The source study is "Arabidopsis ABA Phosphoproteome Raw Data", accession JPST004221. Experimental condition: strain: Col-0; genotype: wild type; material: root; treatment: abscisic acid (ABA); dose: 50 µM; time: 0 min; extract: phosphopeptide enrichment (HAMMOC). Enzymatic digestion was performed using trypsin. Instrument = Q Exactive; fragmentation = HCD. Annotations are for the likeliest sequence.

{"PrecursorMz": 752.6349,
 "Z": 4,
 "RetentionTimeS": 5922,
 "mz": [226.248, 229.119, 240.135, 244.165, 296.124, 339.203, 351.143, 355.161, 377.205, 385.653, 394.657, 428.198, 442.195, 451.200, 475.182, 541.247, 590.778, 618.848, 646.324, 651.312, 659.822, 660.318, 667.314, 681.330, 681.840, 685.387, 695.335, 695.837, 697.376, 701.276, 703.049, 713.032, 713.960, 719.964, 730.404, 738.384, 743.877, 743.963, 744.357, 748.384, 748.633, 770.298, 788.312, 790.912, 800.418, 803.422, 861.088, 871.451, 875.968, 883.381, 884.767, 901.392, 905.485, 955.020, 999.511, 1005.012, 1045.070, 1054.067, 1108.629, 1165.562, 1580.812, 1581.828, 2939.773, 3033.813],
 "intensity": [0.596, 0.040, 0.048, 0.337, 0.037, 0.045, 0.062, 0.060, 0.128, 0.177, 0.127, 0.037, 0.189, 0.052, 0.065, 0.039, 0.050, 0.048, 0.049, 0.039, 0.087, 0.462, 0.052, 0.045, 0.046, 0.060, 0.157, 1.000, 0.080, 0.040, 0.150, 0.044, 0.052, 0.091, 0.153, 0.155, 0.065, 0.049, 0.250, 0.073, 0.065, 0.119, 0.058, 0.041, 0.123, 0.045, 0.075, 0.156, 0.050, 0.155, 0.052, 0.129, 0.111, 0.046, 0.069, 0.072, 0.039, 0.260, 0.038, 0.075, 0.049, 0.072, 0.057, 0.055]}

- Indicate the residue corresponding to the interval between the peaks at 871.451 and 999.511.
  Difference 128.060, in line with glutamine (Q) (residue mass 128.059).

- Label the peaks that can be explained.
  {"244.165": "y_2 +PK", "685.387": "y_6", "800.418": "y_7 +D", "871.451": "y_8 +A", "999.511": "y_9 +Q", "1580.812": "y_14", "790.912": "y_14(2+)", "905.485": "y_16(2+) +TK", "955.020": "y_17(2+) +V", "1054.067": "y_19(2+) +PT", "703.049": "y_19(3+)", "475.182": "b_3 +RHT[Phospho]", "701.276": "b_5 +PE", "351.143": "b_5(2+)", "788.312": "b_6 +S", "394.657": "b_6(2+)", "901.392": "b_7 +L", "451.200": "b_7(2+)", "875.968": "b_15(2+)", "1005.012": "b_17(2+) +EE", "713.032": "b_18(3+) +Q", "1045.070": "y_19-H2O(2+)", "377.205": "b_3-H3PO4", "770.298": "b_6-H2O", "385.653": "b_6-H2O(2+)", "803.422": "b_7-H3PO4", "883.381": "b_7-H2O", "442.195": "b_7-H2O(2+)", "541.247": "b_9-H2O(2+)", "590.778": "b_10-H2O(2+)", "748.384": "prec-NH3(4+)", "748.633": "prec-NH3(4+) isotope", "1581.828": "y_14 isotope"}

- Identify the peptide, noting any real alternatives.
  RHT[Phospho]PESLPTVTKPLLEEQADEQALPK
Estimated probability: 99%

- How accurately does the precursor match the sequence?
  The calculated m/z is 752.6339, so the error is +1.4 ppm.